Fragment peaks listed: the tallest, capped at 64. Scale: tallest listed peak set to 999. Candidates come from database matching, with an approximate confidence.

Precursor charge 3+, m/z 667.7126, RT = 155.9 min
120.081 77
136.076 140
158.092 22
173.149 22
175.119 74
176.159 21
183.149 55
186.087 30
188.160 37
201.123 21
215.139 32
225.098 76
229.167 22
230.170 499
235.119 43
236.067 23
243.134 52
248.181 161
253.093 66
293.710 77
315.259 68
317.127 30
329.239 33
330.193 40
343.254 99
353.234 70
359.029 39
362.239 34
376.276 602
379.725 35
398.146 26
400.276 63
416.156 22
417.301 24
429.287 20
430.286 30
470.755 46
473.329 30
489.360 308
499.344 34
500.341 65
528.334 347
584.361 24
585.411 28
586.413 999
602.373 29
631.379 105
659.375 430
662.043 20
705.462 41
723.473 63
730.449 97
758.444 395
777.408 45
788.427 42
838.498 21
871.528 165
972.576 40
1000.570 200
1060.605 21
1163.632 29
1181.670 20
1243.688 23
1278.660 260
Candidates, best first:
* [TMT6plex]-LGQMVLEYDHPLK[TMT6plex]: 99%
Molecular formula: C86[13C]8H151N19[15N]2O24S; Monoisotopic mass: 2000.1171 Da; Cleavages seen: 12 of 12; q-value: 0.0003; Organism: Homo sapiens; Neutral mass: 2000.116 Da
Peaks accounted for:
* 586.413 = y3
* 376.276 = y1
* 230.170 = whole tag
* 659.375 = b4
* 758.444 = b5
* 528.334 = b3
* 489.360 = y2
* 1278.660 = b9
* 1000.570 = b7
* 871.528 = b6
* 136.076 = imm(Y)
* 631.379 = a4
* 343.254 = b1
* 730.449 = a5
* 293.710 = y3 2+
* 225.098 = int(DH-CO)
* 315.259 = a1
* 253.093 = int(DH)
* 500.341 = a3
* 723.473 = y4
* 400.276 = b2
* 243.134 = int(LE)
* 235.119 = int(HP)
* 705.462 = y4-H2O
* 972.576 = a7
* 362.239 = y4 2+
* 215.139 = int(LE-CO)
* 186.087 = int(GQ)
* 317.127 = int(GQM)
* 1163.632 = b8
* 1243.688 = y8
* 158.092 = int(GQ-CO)
* 416.156 = int(YDH)
* 838.498 = y5
* 662.043 = precursor-NH3 3+

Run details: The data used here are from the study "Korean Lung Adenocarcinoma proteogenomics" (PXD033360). The sample originates from Homo sapiens. Experimental condition: material: lung tissue; clinical group: never-smoker lung adenocarcinoma without EGFR or ALK alteration; extract: tryptic peptides, high-pH reversed-phase fraction, global proteome; fraction: 8. The digestion used trypsin. These are HCD spectra acquired on Q Exactive.